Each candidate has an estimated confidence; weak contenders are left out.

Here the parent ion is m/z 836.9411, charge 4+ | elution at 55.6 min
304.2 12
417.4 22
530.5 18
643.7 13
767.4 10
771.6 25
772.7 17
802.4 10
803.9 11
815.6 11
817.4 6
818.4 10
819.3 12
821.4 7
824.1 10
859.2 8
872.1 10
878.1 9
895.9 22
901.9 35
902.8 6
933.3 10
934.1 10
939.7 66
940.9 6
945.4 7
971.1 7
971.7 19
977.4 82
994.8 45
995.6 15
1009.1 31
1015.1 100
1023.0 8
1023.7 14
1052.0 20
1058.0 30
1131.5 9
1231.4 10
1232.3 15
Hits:
  KLADNC[+57.0215]TGLQGFLVYHAVGGGTGSGLGALLLER (prob. 90%)
Matched intensity: 37%
Bond coverage: 13 of 32
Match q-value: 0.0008
Organism: Trypanosoma brucei
Residues the ladder does not order: K1-A17, G21-S24
Ions assigned: 304.2 y2 +ER | 417.4 y3 +L | 530.5 y4 +L | 643.7 y5 +L | 771.6 y7 +GA | 945.4 b17++ | 994.8 b18++ +V | 1023.0 b19++ +G | 1052.0 b20++ +G | 802.4 b24+++ | 1231.4 b25++ +G | 821.4 b25+++ | 859.2 b26+++ +L | 878.1 b27+++ +G | 901.9 b28+++ +A | 1058.0 b32+++ | 824.1 y18-H2O++

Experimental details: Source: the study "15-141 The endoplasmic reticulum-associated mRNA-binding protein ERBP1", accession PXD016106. Organism of origin: Trypanosoma brucei. The sample: material: bloodstream-form cells, affinity-purified protein complexes; extract: tandem affinity purification eluate. Digestion protease: trypsin. Fragmentation: CID; instrument: LTQ Orbitrap. Low-resolution MS/MS; allow 0.5 m/z on fragment masses.